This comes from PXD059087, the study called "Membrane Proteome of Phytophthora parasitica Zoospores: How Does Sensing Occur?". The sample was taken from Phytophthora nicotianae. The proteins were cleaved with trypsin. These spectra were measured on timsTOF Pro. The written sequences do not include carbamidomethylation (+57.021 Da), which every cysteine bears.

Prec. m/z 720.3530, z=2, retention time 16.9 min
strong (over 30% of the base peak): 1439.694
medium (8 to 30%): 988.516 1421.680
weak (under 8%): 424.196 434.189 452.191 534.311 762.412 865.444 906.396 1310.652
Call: EGGAHPELDYVPR (90%)
Chemical formula: C63H94N18O21
Monoisotopic mass: 1438.6841 Da
Bond coverage: 4 of 12
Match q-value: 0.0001
Source protein: Uncharacterized protein (L914_18886, W2I1X8)
Protein positions: 52-64
Peak annotations: a5 424.196, b5 452.191, y4 534.311, y6 762.412, b9 906.396, y8 988.516, y12 1310.652, precursor 1439.694